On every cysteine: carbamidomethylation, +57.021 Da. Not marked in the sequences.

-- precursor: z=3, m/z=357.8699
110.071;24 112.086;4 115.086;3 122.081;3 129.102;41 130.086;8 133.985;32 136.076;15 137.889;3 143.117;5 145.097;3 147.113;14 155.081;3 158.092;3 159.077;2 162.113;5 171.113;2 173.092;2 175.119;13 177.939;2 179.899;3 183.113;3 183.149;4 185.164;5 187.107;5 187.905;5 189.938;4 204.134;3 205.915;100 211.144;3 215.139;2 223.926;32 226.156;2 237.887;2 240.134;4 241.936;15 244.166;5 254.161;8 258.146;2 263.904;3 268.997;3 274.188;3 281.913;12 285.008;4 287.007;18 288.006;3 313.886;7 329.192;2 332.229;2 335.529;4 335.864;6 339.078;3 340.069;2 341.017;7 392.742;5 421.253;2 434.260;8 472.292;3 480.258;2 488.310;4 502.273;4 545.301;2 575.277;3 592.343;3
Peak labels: 112.09 (R-17 immonium), 129.10 (y1-18), 130.09 (y1-17), 136.08 (Y immonium), 147.11 (y1), 187.11 (y2-17), 204.13 (y2), 254.16 (b2), 332.23 (y3), 480.26 (b4), 592.34 (y5)
First choice: RPPEPYKGK
Match probability: 70%
Alternatives: other 30%

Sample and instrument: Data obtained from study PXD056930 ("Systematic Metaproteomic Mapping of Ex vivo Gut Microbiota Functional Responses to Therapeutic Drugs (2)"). Conditions of this sample: organism: human gut metagenome; material: feces (ex vivo cultured gut microbiota). Peptides were generated by digestion with trypsin. For these measurements the instrument was Orbitrap Exploris 480 and fragmentation was done by HCD.